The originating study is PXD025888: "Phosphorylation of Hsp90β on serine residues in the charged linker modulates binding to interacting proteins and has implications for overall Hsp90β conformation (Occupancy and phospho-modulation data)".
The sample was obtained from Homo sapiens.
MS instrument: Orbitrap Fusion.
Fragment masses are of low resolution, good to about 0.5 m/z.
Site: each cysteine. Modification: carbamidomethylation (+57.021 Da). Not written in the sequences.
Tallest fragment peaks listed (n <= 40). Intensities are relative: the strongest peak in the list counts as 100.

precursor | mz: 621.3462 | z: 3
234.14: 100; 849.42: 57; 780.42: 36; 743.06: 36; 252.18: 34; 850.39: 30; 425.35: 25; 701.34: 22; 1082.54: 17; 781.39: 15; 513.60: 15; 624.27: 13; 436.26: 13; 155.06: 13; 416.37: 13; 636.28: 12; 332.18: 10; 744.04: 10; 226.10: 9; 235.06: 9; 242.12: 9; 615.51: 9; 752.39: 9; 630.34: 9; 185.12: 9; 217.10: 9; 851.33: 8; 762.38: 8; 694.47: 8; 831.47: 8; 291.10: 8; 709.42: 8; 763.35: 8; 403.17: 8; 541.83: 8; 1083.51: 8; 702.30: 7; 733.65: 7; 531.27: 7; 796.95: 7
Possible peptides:
1) SGPK[Label:13C(6)15N(2)]PFSAPK[Label:13C(6)15N(2)]PQTSPSPK[Label:13C(6)15N(2)] (99%)
Calculated monoisotopic mass: 1861.0160 Da
Bonds covered: 11 of 17
Order not shown by the fragments: S1-P3, F6-S7, P9-K10, T13-S14, P15-S16
Fragment assignments: {"y1": 155.06, "y2-18": 234.14, "b3": 242.12, "y2": 252.18, "y8^2+": 425.35, "y4": 436.26, "y10^2+": 541.83, "precursor-18^3+": 615.51, "y6": 624.27, "y13^2+": 694.47, "b7": 709.42, "y14^2+": 743.06, "y7": 752.39, "b15^2+ or b8-18": 762.38, "b8": 780.42, "b8 M+1": 781.39, "b16-18^2+": 796.95, "y8-18": 831.47, "y8": 849.42, "y8 M+1": 850.39, "y10": 1082.54, "y10 M+1": 1083.51}